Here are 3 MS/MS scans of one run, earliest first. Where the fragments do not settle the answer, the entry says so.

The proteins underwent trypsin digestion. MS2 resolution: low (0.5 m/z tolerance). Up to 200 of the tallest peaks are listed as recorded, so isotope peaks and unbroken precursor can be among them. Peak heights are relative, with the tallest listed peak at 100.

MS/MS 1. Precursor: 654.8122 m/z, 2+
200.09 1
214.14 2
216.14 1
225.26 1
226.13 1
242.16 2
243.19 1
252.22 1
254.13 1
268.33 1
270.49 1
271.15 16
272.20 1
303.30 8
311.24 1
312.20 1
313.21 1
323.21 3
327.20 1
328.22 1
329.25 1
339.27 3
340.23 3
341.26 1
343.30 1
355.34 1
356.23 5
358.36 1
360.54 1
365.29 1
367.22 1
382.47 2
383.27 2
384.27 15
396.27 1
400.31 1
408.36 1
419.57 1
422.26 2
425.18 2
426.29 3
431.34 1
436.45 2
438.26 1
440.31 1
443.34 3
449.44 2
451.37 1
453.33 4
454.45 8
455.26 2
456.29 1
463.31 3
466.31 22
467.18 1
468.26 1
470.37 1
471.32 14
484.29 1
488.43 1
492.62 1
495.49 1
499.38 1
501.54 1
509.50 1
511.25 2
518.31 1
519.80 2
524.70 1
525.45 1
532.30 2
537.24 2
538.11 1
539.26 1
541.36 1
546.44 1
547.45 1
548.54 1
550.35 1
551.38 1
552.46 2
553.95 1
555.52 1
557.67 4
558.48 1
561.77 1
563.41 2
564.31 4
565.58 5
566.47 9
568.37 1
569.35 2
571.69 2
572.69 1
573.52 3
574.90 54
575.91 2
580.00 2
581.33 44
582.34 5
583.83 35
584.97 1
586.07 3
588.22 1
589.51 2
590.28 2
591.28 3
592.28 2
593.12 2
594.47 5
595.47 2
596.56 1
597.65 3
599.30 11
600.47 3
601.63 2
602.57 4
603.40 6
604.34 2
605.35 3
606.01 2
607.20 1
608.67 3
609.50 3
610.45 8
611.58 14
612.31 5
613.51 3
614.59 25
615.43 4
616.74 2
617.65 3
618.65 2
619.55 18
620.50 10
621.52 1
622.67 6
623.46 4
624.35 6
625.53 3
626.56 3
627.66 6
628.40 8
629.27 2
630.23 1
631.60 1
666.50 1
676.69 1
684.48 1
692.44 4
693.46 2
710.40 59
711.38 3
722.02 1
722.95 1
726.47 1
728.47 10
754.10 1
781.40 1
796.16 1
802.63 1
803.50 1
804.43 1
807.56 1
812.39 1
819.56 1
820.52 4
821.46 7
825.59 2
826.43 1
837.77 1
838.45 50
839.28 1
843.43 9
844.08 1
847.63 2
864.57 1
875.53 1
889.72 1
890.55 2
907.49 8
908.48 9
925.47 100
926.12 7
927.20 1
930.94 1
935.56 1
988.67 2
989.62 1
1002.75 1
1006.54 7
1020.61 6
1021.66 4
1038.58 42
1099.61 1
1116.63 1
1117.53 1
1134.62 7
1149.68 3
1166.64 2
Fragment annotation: none made
Putative peptide: unassigned

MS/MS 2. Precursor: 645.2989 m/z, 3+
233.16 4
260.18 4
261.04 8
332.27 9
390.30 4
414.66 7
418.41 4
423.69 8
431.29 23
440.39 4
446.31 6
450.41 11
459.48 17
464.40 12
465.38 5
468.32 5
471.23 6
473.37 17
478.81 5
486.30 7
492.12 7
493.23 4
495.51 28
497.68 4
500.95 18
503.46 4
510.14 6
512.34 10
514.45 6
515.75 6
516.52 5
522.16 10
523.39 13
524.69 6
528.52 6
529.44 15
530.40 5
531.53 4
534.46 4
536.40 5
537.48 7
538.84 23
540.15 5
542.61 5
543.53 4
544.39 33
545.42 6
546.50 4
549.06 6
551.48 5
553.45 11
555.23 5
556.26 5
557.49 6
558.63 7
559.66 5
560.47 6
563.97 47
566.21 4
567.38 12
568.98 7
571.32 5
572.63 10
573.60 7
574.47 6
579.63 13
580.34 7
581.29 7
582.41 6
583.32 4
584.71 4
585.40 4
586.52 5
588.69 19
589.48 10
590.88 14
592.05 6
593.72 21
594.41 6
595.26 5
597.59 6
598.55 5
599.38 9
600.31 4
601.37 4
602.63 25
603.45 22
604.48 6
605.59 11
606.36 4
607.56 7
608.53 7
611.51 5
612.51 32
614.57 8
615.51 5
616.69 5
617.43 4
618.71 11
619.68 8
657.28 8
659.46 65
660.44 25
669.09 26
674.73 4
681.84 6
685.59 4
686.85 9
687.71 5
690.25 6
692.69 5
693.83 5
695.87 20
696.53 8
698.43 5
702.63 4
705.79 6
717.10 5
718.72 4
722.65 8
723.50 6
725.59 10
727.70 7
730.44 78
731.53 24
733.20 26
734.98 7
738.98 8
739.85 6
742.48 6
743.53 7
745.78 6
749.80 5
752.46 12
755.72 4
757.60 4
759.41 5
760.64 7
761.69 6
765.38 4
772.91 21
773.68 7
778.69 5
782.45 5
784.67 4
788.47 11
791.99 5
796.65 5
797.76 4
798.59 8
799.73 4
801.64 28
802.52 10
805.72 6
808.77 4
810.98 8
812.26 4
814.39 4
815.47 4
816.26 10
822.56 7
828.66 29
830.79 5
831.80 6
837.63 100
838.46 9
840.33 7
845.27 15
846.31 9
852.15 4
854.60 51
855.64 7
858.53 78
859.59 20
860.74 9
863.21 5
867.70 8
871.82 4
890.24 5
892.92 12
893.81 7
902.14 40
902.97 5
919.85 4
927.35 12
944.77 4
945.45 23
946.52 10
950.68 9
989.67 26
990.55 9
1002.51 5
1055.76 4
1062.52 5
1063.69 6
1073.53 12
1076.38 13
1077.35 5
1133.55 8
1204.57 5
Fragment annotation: none made
Putative peptide: unassigned

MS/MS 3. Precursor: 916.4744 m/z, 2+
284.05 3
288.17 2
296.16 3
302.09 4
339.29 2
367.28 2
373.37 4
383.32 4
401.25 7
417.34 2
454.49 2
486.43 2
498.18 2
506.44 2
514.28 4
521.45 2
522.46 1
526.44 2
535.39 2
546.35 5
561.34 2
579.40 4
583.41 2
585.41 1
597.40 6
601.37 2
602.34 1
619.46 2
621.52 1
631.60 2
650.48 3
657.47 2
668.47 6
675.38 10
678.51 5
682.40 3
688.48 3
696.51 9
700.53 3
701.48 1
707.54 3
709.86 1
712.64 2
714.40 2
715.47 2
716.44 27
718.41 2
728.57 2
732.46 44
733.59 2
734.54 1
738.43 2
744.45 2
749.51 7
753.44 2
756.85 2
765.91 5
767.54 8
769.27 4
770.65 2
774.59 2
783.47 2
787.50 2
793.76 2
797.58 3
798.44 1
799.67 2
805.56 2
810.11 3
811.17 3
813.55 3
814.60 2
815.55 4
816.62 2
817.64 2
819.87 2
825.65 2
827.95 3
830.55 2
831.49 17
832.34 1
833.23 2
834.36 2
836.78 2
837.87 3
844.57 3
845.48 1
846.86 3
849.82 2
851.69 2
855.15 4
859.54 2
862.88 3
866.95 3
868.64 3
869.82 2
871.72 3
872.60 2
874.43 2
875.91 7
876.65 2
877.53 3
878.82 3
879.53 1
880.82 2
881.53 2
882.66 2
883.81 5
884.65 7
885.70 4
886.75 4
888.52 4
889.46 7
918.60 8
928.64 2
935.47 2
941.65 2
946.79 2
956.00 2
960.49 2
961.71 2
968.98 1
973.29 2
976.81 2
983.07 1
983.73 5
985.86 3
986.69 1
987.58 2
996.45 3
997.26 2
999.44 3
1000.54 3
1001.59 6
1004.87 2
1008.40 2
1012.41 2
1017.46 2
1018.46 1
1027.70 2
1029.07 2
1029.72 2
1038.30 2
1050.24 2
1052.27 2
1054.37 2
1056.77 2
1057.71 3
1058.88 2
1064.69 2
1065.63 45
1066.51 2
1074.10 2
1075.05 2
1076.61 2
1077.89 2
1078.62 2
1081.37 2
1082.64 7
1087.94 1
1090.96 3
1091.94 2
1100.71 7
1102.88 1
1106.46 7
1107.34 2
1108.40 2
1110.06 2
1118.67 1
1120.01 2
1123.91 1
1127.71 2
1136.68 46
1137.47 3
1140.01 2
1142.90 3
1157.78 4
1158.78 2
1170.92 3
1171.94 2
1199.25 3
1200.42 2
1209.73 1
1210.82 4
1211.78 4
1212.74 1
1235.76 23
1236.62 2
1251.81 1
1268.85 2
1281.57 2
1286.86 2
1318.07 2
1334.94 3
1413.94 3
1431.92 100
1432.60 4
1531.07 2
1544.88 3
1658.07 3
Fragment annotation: none made
Putative peptide: no confident match